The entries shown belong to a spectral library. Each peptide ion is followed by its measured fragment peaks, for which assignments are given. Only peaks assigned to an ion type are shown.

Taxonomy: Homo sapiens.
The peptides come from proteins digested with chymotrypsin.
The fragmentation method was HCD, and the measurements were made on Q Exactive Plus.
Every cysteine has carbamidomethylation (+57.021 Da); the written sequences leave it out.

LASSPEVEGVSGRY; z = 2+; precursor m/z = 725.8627
[157.13,29] <a2>
[185.13,52] <b2>
[227.10,24] <int. PE>
[229.12,10] <int. EV>
[254.15,15] <b3-H2O>
[326.17,11] <int. PEV>
[341.18,19] <b4-H2O>
[482.24,29] <y4>
[546.77,60] <y10²⁺>
[567.28,13] <b6-H2O>
[590.28,11] <y11²⁺>
[638.32,42] <y6>
[767.37,56] <y7>
[866.44,35] <y8>
[995.48,18] <y9>
[1092.53,100] <y10>
[1179.56,13] <y11>
[1266.60,31] <y12>
Certainty: confident

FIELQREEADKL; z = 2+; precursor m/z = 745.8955
[120.08,58] <F immonium>
[216.13,22] <int. DK-CO>
[233.16,100] <a2>
[244.13,17] <int. DK>
[260.20,34] <y2>
[261.16,39] <b2>
[316.11,10] <int. EAD>
[390.20,25] <b3>
[446.26,9] <y4>
[551.30,8] <y9²⁺>
[615.82,12] <y10²⁺>
[672.36,9] <y11²⁺>
[736.89,24] <precursor-H2O²⁺>
[970.50,14] <y8-H2O>
[988.51,12] <y8>
[1045.53,27] <b8>
[1099.54,31] <b9-NH3>
[1101.59,14] <y9>
[1116.57,25] <b9>
[1212.62,10] <y10-H2O>
[1230.63,37] <y10>
[1231.60,80] <b10>
Certainty: confident

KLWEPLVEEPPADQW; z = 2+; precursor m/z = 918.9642
[101.07,7] <Q immonium>
[159.09,12] <W immonium>
[205.10,10] <y1>
[211.14,5] <int. PL>
[244.09,19] <int. DQ>
[266.15,7] <int. PPA>
[284.12,9] <int. PAD>
[310.21,6] <int. PLV>
[315.14,17] <y2-H2O>
[316.13,22] <y2-NH3>
[333.16,9] <y2>
[381.18,36] <int. PPAD>
[412.18,9] <int. PADQ>
[428.27,5] <b3>
[431.15,7] <y3-NH3>
[439.26,6] <int. EPLV>
[509.23,24] <int. PPADQ>
[539.30,7] <b4-H2O>
[557.31,19] <b4>
[568.30,12] <int. PLVEE>
[616.27,12] <y5>
[695.31,5] <y6-H2O>
[696.30,11] <y6-NH3>
[713.32,100] <y6>
[767.45,9] <b6>
[866.52,20] <b7>
[995.56,15] <b8>
[1106.59,7] <b9-H2O>
[1124.60,52] <b9>
[1389.75,6] <b12>
[1504.77,7] <b13>
Certainty: confident

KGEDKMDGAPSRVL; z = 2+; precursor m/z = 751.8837
[430.19,49] <b4>
[558.29,34] <b5>
[571.36,42] <y5>
[636.80,29] <b12²⁺>
[686.34,23] <b13²⁺>
[687.84,41] <y13²⁺>
[699.41,100] <y7>
[742.88,98] <precursor-H2O²⁺>
[804.35,50] <b7>
[814.44,50] <y8>
[945.49,45] <y9>
[1073.58,40] <y10>
Certainty: confident